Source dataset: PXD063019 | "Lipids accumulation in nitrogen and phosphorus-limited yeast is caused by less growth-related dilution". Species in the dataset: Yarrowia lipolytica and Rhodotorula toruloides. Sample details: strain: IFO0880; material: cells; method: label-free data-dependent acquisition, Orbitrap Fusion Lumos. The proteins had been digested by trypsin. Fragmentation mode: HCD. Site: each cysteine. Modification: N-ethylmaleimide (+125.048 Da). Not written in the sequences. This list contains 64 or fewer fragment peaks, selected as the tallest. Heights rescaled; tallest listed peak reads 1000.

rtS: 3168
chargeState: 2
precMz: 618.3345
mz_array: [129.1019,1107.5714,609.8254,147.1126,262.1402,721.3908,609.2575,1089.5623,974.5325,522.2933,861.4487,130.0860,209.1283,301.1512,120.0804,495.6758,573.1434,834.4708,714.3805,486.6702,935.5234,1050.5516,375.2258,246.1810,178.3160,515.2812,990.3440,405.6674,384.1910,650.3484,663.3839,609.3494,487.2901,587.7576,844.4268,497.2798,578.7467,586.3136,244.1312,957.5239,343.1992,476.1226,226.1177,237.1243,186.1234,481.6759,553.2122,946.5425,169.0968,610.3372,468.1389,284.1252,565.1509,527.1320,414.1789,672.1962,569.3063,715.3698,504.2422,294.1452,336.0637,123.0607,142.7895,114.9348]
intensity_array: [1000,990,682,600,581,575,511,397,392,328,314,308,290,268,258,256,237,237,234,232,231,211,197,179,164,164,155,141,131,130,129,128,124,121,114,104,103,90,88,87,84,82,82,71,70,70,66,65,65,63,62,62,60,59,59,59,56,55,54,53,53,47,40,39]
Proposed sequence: KGDTIAQFLDK (almost certain, 99%)
Calculated monoisotopic mass: 1234.6558 Da | Share of listed intensity explained: 70% | Bond coverage: 10 of 10
Ion assignments: y1 +K = 147.1126, y2 +D = 262.1402, y3 +L = 375.2258, y4 +F = 522.2933, y5 +Q = 650.3484, y6 +A = 721.3908, y7 +I = 834.4708, y8 +T = 935.5234, y9 +D = 1050.5516, y10 +G = 1107.5714, b2 +KG = 186.1234, b3 +D = 301.1512, b5 +TI = 515.2812, b6 +A = 586.3136, b7 +Q = 714.3805, b8 +F = 861.4487, b9 +L = 974.5325, b10 +D = 1089.5623, y1-H2O = 129.1019, y1-NH3 = 130.0860, y2-H2O = 244.1312, b2-NH3 = 169.0968, b3-NH3 = 284.1252, b4-H2O = 384.1910, b5-H2O = 497.2798, b8-NH3 = 844.4268, a5 = 487.2901, a9 = 946.5425, parent-NH3 2+ = 609.8254, F immonium = 120.0804